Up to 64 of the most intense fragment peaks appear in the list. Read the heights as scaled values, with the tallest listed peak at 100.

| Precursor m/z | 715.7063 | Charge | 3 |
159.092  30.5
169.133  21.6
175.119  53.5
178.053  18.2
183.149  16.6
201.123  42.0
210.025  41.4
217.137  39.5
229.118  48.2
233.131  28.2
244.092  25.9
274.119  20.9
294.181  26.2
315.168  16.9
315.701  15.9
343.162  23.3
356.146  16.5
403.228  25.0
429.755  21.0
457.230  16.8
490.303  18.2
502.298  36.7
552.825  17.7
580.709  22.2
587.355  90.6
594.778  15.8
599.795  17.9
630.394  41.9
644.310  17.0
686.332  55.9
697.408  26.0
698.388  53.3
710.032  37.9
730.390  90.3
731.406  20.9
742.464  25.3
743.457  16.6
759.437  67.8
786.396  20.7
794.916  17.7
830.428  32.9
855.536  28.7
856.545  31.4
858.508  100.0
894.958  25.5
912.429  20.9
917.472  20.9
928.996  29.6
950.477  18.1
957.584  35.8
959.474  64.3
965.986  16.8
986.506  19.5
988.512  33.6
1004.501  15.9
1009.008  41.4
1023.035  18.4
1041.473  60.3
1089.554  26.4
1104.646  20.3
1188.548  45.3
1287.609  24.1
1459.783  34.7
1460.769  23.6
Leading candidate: KVEEAEPEEFVVEKVLDR (prob. 99%)
PTMs: none
Mass error: -1.4 ppm
Share of listed intensity explained: 57%
Cleavages seen: 15 of 17
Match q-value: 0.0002
Source protein: Chromobox protein homolog 3 (CBX3, Q13185)
Taxon: Homo sapiens
Observed mass: 2144.097 Da
Order not shown by the fragments: P7-E8, L16-D17
Matched peaks:
- y1+, 175.12
- y3+, 403.23
- y4+, 502.30
- y5+, 630.39
- y5++, 315.70
- y6+, 759.44
- y7+, 858.51
- y7++, 429.76
- y8+, 957.58
- y9+, 1104.65
- y9++, 552.83
- y12+, 1459.78
- y12++, 730.39
- y13++, 794.92
- y14++, 830.43
- y15++, 894.96
- y16++, 959.47
- y17++, 1009.01
- b6+, 686.33
- b8+, 912.43
- b9+, 1041.47
- b10+, 1188.55
- b10++, 594.78
- b11+, 1287.61
- b11++, 644.31
- y13-NH3++, 786.40
- y16-H2O++, 950.48
- precursor-NH3+++, 710.03
- VE-CO internal, 201.12
- VE internal, 229.12
- EPE internal, 356.15

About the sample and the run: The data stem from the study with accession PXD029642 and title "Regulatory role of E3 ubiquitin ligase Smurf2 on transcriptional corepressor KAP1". Sample: Homo sapiens. Conditions of this sample: strain: HEK293T; material: cells; genotype: FLAG-KAP1 overexpression. The proteins had been digested by trypsin. Spectra were acquired by HCD fragmentation; the instrument was Q Exactive.